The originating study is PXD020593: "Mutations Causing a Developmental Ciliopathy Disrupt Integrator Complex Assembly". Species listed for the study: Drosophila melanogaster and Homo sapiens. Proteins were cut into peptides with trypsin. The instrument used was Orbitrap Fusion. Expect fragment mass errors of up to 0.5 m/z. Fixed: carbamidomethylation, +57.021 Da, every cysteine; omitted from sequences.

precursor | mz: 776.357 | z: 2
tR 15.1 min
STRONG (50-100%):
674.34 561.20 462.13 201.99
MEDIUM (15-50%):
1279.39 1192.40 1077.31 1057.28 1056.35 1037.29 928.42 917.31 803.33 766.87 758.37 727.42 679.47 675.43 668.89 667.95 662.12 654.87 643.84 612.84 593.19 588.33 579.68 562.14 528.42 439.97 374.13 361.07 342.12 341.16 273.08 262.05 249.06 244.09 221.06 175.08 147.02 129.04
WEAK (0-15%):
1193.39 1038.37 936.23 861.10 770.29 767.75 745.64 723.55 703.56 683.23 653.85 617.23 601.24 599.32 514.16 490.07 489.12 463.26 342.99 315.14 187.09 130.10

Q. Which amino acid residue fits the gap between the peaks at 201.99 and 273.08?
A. The distance between the peaks is 71.09, which fits the residue mass of alanine (A), 71.04.

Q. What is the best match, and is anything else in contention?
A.
  SNASDCNEIVTVSR - very high, 99%

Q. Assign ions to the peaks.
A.
* 175.08 = y1
* 262.05 = y2
* 361.07 = y3
* 462.13 = y4
* 561.20 = y5
* 674.34 = y6
* 803.33 = y7
* 917.31 = y8
* 1077.31 = y9
* 1192.40 = y10
* 1279.39 = y11
* 201.99 = b2
* 273.08 = b3
* 861.10 = b8-NH3
* 766.87 = parent-H2O(2+)
* 463.26 = y4 M+1
* 562.14 = y5 M+1
* 675.43 = y6 M+1
* 1193.39 = y10 M+1